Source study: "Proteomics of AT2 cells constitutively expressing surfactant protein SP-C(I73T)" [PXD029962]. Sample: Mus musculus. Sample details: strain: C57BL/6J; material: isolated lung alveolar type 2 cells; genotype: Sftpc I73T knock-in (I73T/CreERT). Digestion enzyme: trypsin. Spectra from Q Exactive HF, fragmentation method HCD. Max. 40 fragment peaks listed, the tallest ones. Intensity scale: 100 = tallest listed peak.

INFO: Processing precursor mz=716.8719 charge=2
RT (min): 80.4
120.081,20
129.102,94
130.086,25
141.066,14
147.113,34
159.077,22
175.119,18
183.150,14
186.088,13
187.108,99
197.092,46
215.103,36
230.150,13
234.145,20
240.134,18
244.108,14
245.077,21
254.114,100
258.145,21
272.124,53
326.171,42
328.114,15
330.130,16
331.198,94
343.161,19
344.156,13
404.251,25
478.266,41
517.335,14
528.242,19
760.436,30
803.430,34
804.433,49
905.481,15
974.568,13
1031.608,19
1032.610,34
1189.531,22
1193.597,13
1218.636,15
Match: DVDETIGWIKEK
ID confidence: almost certain
Runners-up: none close
PTMs: none; Calculated monoisotopic mass: 1431.7246 Da; Intensity explained: 38%; Backbone bonds with an ion: 7 of 11; Source protein: Spectrin alpha chain, non-erythrocytic 1 (Sptan1, P16546); Observed mass: 1431.729 Da
Identified fragments:
187.108	a2
129.102	y1-H2O
197.092	b2-H2O
215.103	b2
147.113	y1
760.436	y6
130.086	y1-NH3
404.251	y3
258.145	y2-H2O
330.130	b3
1218.636	y10
517.335	y4
974.568	y8